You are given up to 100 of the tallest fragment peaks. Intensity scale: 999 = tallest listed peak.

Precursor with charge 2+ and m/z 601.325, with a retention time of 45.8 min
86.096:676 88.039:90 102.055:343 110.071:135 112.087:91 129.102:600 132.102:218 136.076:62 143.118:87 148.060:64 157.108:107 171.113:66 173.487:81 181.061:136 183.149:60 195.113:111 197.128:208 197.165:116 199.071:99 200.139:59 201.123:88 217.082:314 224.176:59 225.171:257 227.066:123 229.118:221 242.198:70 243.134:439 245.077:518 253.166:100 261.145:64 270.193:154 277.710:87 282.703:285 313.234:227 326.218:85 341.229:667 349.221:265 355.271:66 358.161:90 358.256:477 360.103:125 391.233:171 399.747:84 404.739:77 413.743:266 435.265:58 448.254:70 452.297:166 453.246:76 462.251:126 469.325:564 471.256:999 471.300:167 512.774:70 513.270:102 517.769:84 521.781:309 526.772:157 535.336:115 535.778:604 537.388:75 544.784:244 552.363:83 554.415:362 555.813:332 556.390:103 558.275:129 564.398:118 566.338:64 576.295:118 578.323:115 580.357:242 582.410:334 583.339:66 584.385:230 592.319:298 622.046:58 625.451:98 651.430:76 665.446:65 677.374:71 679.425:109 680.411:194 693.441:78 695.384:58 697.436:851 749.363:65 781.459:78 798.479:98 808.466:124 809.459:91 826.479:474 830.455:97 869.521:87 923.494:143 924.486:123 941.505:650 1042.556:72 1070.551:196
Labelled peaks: y1 +L (132.102), y2 +E (261.145), b2 +RL (270.193), b3 +A (341.229), b4 +K (469.325), b5 +L (582.410), b6 +D (697.436), b6²⁺ (349.221), b7 +E (826.479), b7²⁺ (413.743), b8 +D (941.505), b8²⁺ (471.256), b9 +E (1070.551), b9²⁺ (535.778), y2-H2O (243.134), y3-H2O (358.161), b2-NH3 (253.166), b4-NH3 (452.297), b5-H2O (564.398), b5-H2O²⁺ (282.703), b6-H2O (679.425), b6-NH3 (680.411), b7-H2O (808.466), b7-NH3 (809.459), b7-H2O²⁺ (404.739), b8-H2O (923.494), b8-NH3 (924.486), b8-H2O²⁺ (462.251), b9-H2O²⁺ (526.772), a2 (242.198), a3 (313.234), a5 (554.415), a7 (798.479), a9 (1042.556), precursor-H2O²⁺ (592.319), int AK (200.139), int LD-CO (201.123), int DE-CO (217.082), int DE-H2O (227.066), int LD (229.118), int DE (245.077), int DED (360.103), Imm-L/I (86.096), Imm-D (88.039), Imm-E (102.055), Imm-R-NH3 (112.087)
Suggested sequence: RLAKLDEDEL
Conf.: very high
Chemical formula: C51H88N14O19; Calculated monoisotopic mass: 1200.6350 Da; Share of listed intensity explained: 64%; Cleavages seen: 8 of 9; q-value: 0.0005; Residues the ladder does not order: R1-L2

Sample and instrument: The sample analysed here came from Homo sapiens. Data were acquired on peptides that had not been treated with a protease. Recorded with HCD fragmentation (instrument: Orbitrap Fusion).